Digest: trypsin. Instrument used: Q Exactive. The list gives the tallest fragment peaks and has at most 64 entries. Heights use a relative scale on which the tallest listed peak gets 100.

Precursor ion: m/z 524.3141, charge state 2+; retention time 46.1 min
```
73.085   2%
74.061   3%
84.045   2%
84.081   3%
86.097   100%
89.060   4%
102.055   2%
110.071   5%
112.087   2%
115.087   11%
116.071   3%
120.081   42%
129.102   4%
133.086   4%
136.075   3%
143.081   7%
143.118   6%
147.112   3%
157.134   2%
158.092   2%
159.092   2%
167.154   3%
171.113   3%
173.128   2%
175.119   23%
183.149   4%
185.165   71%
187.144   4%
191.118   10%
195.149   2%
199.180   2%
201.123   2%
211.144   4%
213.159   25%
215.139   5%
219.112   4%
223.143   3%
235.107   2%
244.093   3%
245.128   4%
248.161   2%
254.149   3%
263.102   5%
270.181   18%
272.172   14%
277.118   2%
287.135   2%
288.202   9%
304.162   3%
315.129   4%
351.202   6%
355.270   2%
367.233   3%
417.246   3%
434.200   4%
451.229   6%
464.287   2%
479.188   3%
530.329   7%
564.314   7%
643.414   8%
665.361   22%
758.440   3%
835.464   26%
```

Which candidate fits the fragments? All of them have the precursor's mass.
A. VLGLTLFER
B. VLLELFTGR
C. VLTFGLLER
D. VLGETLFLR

Answer: A (VLGLTLFER).

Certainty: very strong, 99%
Fragment matches: 74.061 imm T; 84.045 imm E-H2O; 86.097 imm L/I; 102.055 imm E; 112.087 imm R-NH3; 120.081 imm F; 143.118 internal LG-CO; 158.092 y1-NH3; 171.113 internal LG; 175.119 y1; 185.165 a2; 187.144 internal LT-CO; 195.149 b2-H2O; 213.159 b2; 215.139 internal LT; 270.181 b3; 277.118 internal FE; 287.135 y2-NH3; 304.162 y2; 434.200 y3-NH3; 451.229 y3; 564.314 y4; 665.361 y5; 835.464 y7
Likely co-fragmented peptide: AAFDLLELR (2+, m/z 524.30): 143.081 b2; 288.202 y2; 417.246 y3; 530.329 y4; 643.414 y5; 758.440 y6